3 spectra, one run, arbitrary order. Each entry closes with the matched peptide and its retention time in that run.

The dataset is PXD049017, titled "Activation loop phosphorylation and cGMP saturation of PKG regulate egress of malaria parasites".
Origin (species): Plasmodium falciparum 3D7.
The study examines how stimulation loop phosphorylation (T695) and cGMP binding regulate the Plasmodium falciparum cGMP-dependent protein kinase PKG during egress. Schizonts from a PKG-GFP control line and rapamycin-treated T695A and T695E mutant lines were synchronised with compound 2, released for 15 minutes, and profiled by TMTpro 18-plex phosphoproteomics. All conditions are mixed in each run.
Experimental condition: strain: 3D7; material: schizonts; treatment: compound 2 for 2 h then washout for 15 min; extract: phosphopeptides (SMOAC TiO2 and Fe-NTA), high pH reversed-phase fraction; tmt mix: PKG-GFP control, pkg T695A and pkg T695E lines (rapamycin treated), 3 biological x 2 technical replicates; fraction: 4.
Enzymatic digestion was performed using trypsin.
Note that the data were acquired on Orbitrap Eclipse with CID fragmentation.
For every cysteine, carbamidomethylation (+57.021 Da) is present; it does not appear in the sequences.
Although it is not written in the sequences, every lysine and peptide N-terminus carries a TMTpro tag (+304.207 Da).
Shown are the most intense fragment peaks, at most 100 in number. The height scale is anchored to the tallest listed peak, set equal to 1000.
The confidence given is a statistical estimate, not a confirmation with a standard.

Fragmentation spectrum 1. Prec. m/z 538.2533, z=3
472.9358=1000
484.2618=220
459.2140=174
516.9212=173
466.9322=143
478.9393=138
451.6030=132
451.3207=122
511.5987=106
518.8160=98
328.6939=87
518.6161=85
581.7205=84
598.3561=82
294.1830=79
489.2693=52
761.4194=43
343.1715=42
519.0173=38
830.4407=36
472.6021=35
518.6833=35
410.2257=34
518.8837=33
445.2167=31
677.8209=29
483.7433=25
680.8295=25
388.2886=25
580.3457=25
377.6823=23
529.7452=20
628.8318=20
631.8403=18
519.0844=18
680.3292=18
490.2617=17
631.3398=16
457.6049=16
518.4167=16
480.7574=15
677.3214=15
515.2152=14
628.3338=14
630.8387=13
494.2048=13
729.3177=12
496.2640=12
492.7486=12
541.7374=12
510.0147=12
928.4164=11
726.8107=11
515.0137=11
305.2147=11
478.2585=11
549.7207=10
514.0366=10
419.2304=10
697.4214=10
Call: RGS[Phospho]S[Phospho]YM[Oxidation]K
Match probability: 0.99
Runners-up: none close
Fragment matches: 294.18 b3-H3PO4++, 305.21 whole tag, 343.17 b3++, 377.68 b4-H3PO4++, 451.32 y1, 459.21 b5-H3PO4++, 516.92 parent-CH4SO+++, 580.35 y2-H2O, 581.72 b6++, 598.36 y2, 697.42 y3-CH4SO, 761.42 y3, 830.44 y4-H3PO4, 928.42 y4
Recorded at 33.6 min

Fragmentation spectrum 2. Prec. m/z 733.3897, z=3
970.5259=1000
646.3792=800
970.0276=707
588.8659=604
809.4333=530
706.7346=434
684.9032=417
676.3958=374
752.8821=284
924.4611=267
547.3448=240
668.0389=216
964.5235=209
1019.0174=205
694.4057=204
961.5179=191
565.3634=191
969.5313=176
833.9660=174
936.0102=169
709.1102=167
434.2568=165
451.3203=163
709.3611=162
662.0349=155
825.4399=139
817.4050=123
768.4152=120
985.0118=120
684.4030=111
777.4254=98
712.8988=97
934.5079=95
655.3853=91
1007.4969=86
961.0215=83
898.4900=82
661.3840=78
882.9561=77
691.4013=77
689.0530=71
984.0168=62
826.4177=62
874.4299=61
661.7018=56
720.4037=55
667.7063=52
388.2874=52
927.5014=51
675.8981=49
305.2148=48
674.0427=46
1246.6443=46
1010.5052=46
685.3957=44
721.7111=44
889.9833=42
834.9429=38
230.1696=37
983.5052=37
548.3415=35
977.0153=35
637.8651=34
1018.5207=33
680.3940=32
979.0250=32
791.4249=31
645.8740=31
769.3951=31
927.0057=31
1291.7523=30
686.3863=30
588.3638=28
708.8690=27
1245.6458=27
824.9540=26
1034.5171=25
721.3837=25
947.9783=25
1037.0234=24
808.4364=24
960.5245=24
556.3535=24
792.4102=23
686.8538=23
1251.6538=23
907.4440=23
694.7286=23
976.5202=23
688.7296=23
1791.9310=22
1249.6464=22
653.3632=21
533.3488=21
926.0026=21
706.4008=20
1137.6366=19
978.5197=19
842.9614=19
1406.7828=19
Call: EINKT[Phospho]DDENK
Match probability: 0.99
Runners-up: none close
Fragment matches: 305.21 whole tag, 434.26 b1, 451.32 y1, 547.34 b2, 548.34 y2-NH3, 565.36 y2, 588.87 b5-H3PO4++, 646.38 b6-H3PO4++, 661.38 b3, 676.40 y3-H2O, 686.85 b6-NH3++, 694.41 y3, 720.40 y7-H3PO4++, 752.88 b7++, 768.42 b8-H3PO4++, 769.40 y7++, 777.43 y8-H3PO4++, 791.42 y4-H2O, 792.41 y4-NH3, 809.43 y4, 817.41 b8++, 825.44 b9-H3PO4++, 826.42 y8++, 833.97 y9-H3PO4++, 874.43 b9++, 882.96 y9++, 907.44 y5-NH3, 924.46 y5, 1007.50 y6-H3PO4, 1291.75 b6-H3PO4, 1406.78 b7-H3PO4
Recorded at 49.7 min

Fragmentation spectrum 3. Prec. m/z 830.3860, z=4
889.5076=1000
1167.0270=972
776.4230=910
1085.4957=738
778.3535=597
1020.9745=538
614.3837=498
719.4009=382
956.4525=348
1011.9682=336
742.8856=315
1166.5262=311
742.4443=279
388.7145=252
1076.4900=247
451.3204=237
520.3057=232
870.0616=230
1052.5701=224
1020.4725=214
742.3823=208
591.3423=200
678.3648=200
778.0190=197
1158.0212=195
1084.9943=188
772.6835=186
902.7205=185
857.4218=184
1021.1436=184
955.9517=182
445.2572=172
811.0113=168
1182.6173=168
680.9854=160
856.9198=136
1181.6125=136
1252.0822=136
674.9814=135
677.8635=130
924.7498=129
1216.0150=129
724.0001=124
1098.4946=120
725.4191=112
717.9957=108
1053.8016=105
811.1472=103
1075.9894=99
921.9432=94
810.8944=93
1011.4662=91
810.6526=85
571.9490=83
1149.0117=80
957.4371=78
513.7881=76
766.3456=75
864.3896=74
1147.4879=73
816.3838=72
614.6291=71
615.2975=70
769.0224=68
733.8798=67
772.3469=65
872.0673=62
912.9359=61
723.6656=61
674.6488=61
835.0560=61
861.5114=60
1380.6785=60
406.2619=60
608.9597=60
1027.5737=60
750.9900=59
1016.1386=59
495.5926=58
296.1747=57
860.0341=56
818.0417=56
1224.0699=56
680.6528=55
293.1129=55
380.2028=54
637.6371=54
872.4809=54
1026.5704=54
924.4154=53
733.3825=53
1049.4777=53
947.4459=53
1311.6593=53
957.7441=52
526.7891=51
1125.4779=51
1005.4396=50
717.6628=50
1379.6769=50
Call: TNAQGIYEES[Phospho]ENDEGRDHFQYK
Match probability: 0.99
Runners-up: none close
Fragment matches: 406.26 b1, 445.26 y4++, 451.32 y1, 513.79 y5++, 520.31 b2, 591.34 b3, 614.38 y2, 614.63 y12+++, 677.86 y8++, 678.36 y8++ M+1, 719.40 b4, 725.42 y3-NH3, 733.38 y9-H2O++, 733.88 y9-H2O++ M+1, 742.38 y9++, 742.44 y3, 742.89 y9++ M+1, 776.42 b5, 856.92 y11++, 857.42 y11++ M+1, 861.51 a6, 872.48 b6-NH3, 889.51 b6, 912.94 y12-NH3++, 955.95 y13-H3PO4++, 956.45 y13-H3PO4++ M+1, 1020.47 y14-H3PO4++, 1026.57 y5, 1027.57 y5 M+1, 1052.57 b7, 1084.99 y15-H3PO4++, 1125.48 y15-NH3++, 1166.53 b18-H3PO4++, 1181.61 b8, 1182.62 b8 M+1, 1379.68 b10-H3PO4, 1380.68 b10-H3PO4 M+1
Recorded at 64.0 min